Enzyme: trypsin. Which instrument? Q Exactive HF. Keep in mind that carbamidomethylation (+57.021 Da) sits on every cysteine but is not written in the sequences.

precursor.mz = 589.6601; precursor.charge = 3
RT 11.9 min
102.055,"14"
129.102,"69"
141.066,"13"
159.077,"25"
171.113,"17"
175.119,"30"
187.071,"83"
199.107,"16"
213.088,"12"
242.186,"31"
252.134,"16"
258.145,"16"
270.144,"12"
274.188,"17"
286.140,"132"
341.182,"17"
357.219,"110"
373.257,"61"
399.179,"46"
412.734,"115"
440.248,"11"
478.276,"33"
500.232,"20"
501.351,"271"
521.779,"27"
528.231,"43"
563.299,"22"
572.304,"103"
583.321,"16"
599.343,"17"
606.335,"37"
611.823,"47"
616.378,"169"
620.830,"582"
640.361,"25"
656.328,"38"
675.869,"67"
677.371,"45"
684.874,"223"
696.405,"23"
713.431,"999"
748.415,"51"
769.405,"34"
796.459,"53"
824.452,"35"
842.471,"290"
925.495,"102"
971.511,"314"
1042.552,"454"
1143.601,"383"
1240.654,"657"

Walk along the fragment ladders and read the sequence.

The uncharged mass of the precursor at m/z 589.6601 (3+) is 1765.958 Da.

For the y series, read from the C-terminus and start from water plus a proton (19.018):
y1 175.119: +156.101 = R
y2 274.188: +99.069 = V
y3 373.257: +99.069 = V
y4 501.351: +128.094 = K
y5 616.378: +115.027 = D
y6 713.431: +97.053 = P
y7 842.471: +129.040 = E
y8 971.511: +129.040 = E
y9 1042.552: +71.041 = A
y10 1143.601: +101.049 = T
y11 1240.654: +97.053 = P
Last y ion to whole peptide (MH+): 526.31 = an unresolved gap

With a proton (1.007) as the starting point, the b ladder from the N-terminus reads:
b? 187.071: +186.064 = a gap that fits W, or A + D, or E + G (order open)
b? 286.140: +99.069 = V
b? 796.459: +510.319 = an unresolved gap
b? 925.495: +129.036 = E

Given the precursor mass, the b ion at 286.140 and the y ion at 1240.654 break bonds that are 241.18 apart: a gap that fits K + L/I (order open)

Putting the steps together: [186.064 Da]V[241.18 Da]PTAEEPDKVVR. This is not a full sequence.

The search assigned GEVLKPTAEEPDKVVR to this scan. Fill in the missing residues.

The gap of 186.064 is GE, calculated 186.064.
The gap of 241.18 is LK, calculated 241.179.
Peptide mass: 1765.957 Da (calculated).

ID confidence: high, 99%
Assigned peaks: 102.055 Imm-E | 159.077 a2 | 171.113 int. PT-CO | 175.119 y1 | 187.071 b2 | 199.107 int. PT | 213.088 int. PD | 242.186 int. LK | 252.134 int. PTA-H2O | 258.145 a3 | 270.144 int. PTA | 274.188 y2 | 286.140 b3 | 341.182 int. PDK | 357.219 y6++ | 373.257 y3 | 412.734 y7-H2O++ | 440.248 int. PDKV | 501.351 y4 | 521.779 y9++ | 528.231 int. PTAEE | 563.299 y10-H2O++ | 572.304 y10++ | 611.823 y11-H2O++ | 616.378 y5 | 620.830 y11++ | 675.869 y12-H2O++ | 684.874 y12++ | 696.405 y6-NH3 | 713.431 y6 | 796.459 b8 | 842.471 y7 | 925.495 b9 | 971.511 y8 | 1042.552 y9 | 1143.601 y10 | 1240.654 y11